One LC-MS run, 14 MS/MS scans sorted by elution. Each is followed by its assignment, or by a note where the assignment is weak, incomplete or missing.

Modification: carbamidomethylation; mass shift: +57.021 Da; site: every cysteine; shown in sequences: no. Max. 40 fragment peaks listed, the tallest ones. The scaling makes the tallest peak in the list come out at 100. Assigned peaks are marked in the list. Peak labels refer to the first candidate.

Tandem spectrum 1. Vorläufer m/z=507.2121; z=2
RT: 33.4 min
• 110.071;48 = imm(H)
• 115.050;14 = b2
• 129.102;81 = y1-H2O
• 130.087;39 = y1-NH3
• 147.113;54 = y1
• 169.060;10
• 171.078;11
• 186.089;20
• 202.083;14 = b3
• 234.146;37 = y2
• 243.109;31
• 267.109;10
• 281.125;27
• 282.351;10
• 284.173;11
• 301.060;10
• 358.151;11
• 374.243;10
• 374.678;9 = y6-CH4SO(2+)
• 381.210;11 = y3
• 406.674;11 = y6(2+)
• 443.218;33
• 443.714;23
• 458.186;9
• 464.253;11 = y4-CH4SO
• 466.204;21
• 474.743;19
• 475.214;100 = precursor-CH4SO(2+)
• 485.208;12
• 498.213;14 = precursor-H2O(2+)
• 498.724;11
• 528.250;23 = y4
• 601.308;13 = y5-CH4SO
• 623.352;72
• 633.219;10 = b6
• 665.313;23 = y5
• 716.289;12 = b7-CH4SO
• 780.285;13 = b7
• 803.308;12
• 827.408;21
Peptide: GGSM[+15.9949]HM[+15.9949]FSK, 99%

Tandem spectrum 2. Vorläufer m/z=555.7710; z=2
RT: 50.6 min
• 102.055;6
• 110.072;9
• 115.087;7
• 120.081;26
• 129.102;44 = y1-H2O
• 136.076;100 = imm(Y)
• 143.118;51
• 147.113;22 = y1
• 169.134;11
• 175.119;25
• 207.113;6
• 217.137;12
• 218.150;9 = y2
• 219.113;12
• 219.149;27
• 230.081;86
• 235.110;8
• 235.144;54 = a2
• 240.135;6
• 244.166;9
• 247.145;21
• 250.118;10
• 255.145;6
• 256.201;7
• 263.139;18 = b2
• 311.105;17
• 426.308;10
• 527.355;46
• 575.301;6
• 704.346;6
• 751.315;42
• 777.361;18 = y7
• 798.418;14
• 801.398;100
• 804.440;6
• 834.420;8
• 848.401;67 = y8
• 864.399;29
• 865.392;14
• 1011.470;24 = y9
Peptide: VYADDDTLAK, 99%

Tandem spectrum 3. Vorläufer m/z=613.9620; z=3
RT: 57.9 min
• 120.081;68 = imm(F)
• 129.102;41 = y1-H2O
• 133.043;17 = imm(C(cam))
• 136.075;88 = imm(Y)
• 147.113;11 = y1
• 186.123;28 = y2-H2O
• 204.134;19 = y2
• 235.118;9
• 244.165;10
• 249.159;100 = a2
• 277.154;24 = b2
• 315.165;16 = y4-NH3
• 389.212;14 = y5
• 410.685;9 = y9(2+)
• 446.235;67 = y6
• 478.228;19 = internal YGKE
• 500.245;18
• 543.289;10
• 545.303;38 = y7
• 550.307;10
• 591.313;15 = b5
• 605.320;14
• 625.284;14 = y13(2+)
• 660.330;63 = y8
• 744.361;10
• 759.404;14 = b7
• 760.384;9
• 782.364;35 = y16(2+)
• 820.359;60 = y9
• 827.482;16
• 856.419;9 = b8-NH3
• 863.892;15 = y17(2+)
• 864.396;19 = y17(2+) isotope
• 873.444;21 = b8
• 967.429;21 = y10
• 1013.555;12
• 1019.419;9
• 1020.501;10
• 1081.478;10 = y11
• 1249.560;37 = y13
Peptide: LYGKEPANFCDVGGGAGK, 99%

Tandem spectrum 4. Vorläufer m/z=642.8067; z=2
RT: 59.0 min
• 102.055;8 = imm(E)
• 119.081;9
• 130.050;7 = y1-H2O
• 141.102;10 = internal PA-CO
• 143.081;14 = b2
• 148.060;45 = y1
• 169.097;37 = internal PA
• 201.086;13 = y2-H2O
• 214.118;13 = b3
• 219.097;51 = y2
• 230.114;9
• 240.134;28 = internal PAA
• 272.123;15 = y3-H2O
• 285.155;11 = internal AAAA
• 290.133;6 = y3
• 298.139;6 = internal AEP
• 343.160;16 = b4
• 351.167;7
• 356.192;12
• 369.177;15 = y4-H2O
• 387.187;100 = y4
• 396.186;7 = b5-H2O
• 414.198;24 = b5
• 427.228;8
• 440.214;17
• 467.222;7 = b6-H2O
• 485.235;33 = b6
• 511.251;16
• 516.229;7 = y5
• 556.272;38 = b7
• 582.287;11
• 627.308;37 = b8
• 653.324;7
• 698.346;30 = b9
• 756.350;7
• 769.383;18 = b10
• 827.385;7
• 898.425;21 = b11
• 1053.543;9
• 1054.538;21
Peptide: AAAEAAAAAAEPAAE, 99%

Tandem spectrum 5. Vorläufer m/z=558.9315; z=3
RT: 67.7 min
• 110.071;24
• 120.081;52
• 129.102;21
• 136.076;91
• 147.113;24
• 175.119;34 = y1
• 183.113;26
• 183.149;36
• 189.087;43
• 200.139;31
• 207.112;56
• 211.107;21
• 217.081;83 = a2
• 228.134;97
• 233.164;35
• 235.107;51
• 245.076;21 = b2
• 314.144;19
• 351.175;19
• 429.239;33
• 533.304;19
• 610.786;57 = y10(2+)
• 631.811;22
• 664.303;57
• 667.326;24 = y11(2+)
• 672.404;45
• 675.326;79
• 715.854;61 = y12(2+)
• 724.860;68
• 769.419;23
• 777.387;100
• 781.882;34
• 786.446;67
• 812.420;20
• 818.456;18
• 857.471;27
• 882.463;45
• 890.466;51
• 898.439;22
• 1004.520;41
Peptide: DEPLASEDLDVCRR, 85%
Probably co-isolated: VNHPSEILNIGQQVK (3+), giving 147.113 y1; 351.175 b3; 664.303 b6; 672.404 y6; 777.387 b7; 786.446 y7; 890.466 b8

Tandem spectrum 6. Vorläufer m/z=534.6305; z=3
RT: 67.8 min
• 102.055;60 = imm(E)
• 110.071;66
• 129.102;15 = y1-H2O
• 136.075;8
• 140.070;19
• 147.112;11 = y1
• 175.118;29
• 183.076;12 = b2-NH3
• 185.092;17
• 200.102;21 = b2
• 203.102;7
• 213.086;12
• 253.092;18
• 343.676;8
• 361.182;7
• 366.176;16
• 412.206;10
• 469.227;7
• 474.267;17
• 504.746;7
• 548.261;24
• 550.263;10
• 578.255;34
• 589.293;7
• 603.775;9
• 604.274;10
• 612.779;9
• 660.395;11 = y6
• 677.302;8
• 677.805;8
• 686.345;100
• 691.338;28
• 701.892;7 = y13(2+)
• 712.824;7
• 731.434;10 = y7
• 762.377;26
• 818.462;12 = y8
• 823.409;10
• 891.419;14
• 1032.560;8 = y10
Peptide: AQLEKDVSATEGILK, 90%
Probably co-isolated: ETLDHLAEESANHPDLADR (4+), giving 175.118 y1; 361.182 y3; 474.267 y4; 589.293 y5; 686.345 y6; 823.409 y7

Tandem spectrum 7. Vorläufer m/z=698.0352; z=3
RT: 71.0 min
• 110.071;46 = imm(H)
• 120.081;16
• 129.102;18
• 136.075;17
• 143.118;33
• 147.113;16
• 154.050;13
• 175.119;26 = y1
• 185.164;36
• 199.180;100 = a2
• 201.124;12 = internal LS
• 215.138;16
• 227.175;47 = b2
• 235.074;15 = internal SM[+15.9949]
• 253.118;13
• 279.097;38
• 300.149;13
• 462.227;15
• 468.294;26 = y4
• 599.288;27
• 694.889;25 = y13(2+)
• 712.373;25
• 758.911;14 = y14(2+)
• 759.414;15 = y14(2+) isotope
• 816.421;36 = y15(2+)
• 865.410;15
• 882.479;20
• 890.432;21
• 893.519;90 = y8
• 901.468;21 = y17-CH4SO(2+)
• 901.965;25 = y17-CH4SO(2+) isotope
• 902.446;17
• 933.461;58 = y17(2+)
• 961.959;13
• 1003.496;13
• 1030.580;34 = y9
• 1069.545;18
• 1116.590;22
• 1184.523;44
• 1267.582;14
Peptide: ILSM[+15.9949]DQSTAVHPSQLPPVR, 90%

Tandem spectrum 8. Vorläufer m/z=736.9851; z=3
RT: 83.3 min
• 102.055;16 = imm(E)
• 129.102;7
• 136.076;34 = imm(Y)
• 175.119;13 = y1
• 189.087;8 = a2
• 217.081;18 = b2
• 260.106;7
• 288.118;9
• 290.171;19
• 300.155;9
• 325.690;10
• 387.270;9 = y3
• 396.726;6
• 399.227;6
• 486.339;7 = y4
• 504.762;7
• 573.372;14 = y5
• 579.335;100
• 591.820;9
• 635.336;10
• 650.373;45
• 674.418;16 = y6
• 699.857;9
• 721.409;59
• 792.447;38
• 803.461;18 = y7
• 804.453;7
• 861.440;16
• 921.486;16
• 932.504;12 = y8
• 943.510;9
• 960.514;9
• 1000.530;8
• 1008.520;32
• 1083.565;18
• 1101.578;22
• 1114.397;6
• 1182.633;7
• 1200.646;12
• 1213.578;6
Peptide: SETSSNDDYDYEETSVVLR, 99%
Probably co-isolated: ADLSSLKDLGTVSEAAAPAHVR (3+), giving 300.155 b3; 579.335 y5; 650.373 y6; 721.409 y7; 792.447 y8; 921.486 y9; 943.510 b9; 1000.530 b10; 1008.520 y10; 1101.578 b11; 1200.646 b12

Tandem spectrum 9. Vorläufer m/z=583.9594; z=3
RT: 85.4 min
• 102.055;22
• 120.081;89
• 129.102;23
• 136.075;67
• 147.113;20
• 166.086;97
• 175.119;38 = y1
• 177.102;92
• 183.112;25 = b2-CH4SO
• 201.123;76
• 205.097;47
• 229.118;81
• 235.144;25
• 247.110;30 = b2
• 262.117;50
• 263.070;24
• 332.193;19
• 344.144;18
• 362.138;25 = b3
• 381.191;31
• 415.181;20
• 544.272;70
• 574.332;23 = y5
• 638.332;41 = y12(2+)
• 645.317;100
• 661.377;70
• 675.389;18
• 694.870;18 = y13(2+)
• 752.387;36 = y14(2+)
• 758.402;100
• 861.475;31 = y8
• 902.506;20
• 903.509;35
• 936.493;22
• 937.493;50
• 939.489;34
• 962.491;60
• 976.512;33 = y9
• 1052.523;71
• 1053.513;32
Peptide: VM[+15.9949]DLADLDSLSGKVDR, 90%
Probably co-isolated: GFGFITPDGGAK (2+), giving 147.113 y1; 205.097 b2; 262.117 b3; 332.193 y4; 544.272 y6; 645.317 y7; 758.402 y8; 962.491 y10

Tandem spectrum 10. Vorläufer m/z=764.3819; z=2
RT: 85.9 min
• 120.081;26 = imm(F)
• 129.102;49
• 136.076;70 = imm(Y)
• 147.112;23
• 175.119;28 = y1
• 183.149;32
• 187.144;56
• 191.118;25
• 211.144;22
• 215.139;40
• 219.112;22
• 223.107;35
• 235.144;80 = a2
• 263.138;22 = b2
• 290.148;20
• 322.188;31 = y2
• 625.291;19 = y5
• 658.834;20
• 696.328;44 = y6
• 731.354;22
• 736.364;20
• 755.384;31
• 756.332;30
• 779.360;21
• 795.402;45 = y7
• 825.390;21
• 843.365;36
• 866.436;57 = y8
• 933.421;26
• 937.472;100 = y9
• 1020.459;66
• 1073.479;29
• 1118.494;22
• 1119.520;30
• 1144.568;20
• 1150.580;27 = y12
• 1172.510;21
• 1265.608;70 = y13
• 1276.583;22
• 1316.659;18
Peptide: YVDGGVAAVASTDFR, 90%

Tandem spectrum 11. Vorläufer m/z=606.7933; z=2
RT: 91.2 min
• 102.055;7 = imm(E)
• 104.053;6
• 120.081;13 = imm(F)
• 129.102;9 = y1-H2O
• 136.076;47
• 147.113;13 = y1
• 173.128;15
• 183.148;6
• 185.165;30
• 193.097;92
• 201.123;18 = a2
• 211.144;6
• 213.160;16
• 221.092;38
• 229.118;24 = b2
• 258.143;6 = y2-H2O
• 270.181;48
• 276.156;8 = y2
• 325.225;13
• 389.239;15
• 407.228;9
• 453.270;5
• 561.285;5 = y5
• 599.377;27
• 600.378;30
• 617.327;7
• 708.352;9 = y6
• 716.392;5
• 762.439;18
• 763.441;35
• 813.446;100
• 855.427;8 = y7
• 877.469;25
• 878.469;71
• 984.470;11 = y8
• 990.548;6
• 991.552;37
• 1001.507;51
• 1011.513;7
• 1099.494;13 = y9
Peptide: IDEFFDAVEK, 90%
Probably co-isolated: GYIDYPILEK (2+), giving 221.092 b2; 389.239 y3; 599.377 y5; 762.439 y6; 877.469 y7; 990.548 y8

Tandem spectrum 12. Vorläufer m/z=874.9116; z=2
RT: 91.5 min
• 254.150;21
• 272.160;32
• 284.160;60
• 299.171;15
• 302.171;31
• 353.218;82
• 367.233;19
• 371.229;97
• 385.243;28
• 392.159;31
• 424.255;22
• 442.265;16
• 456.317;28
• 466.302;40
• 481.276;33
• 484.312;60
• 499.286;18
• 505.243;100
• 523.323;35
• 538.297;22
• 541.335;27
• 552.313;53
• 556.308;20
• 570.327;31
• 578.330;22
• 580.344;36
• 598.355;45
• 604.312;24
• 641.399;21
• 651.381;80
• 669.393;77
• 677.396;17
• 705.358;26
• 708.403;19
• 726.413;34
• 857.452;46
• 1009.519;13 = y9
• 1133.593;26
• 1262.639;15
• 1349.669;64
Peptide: EYYHFYGLDAETLK, 60%

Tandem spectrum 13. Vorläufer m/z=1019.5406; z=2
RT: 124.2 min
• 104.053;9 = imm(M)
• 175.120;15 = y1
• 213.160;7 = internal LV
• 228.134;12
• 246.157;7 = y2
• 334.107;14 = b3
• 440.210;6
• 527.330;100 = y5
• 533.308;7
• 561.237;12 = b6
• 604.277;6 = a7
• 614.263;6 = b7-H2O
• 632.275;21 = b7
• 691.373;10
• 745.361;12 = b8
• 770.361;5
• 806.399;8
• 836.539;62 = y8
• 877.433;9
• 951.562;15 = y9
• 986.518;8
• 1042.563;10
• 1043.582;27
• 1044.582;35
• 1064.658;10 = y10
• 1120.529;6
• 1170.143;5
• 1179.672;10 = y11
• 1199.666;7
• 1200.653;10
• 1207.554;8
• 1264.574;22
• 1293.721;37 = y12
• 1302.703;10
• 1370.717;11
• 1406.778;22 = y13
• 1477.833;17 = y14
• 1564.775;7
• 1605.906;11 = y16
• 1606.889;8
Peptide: SDMVGAAINDLDPLVPALAR, 99%
Probably co-isolated: GAVFADAGTLFGNDVELLGSDQADGTSASLR (3+), giving 228.134 b3; 533.308 y5; 691.373 y7; 806.399 y8; 1120.529 y11; 1207.554 y12; 1264.574 y13

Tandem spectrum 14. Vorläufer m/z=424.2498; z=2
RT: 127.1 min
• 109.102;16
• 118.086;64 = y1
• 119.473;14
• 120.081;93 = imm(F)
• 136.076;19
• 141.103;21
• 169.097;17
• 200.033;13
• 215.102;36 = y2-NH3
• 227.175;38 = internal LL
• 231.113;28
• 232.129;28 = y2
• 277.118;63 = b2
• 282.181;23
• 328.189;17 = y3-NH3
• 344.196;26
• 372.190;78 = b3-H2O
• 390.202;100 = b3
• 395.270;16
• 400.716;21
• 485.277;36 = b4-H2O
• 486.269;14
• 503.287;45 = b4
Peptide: EFLLLNV, 99%

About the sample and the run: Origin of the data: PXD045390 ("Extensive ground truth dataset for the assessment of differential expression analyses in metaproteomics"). The enzyme used for digestion was trypsin. Instrument: Orbitrap Exploris 480; fragmentation: HCD.